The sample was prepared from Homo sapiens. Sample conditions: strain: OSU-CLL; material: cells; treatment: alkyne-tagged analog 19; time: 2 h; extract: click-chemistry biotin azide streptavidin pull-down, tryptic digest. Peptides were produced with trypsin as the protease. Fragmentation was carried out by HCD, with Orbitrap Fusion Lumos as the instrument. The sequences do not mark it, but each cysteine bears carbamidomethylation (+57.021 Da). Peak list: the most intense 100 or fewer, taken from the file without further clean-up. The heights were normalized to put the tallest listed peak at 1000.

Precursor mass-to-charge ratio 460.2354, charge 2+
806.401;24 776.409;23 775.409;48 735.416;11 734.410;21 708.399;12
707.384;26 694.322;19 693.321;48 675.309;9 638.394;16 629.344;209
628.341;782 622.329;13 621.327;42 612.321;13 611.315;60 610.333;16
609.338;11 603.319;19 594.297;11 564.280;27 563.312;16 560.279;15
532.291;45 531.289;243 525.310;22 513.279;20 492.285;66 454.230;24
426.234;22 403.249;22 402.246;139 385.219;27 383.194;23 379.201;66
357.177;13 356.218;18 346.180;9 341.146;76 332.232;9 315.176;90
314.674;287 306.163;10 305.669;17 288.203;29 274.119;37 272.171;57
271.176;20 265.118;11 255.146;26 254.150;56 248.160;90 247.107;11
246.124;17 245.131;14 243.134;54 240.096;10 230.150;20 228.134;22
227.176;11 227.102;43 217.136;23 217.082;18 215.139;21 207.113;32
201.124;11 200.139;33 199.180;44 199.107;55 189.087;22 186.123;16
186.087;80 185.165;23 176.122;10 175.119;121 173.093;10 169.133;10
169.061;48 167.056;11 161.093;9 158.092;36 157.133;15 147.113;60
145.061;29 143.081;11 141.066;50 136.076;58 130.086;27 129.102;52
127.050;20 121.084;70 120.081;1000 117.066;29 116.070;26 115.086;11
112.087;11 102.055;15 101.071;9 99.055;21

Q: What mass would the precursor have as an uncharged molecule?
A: Computed: 918.456 Da. Method: (m/z − 1.00728) × 2.

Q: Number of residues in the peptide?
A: Length: 8 residues.

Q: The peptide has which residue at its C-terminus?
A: Arginine, symbol R.

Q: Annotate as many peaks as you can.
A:
175.119,y1
288.203,y2
402.246,y3
531.289,y4
628.341,y5
314.674,y5^2
775.409,y6
145.061,b2
158.092,y1-17
271.176,y2-17
385.219,y3-17
513.279,y4-18
610.333,y5-18
611.315,y5-17
305.669,y5-18^2
306.163,y5-17^2
379.201,y6-18^2
127.050,b2-18
274.119,b3-18
117.066,a2
199.107,int. PE-28
200.139,int. NL-28
217.136,int. FP-28
227.102,int. PE
228.134,int. NL
245.131,int. FP
341.146,int. PEN
357.177,int. ENL
454.230,int. PENL
102.055,E immonium
112.087,R-17 immonium
120.081,F immonium
121.084,F immonium M+1
176.122,y1 M+1
315.176,y5^2 M+1
403.249,y3 M+1
532.291,y4 M+1
612.321,y5-17 M+1
629.344,y5 M+1
776.409,y6 M+1

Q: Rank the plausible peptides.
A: GSFPENLR
Probability: 0.99
Competing matches: none close

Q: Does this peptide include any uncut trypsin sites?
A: The peptide contains none.

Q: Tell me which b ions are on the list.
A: b2.

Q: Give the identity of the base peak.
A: m/z 120.081 represents F immonium, namely the immonium ion of phenylalanine.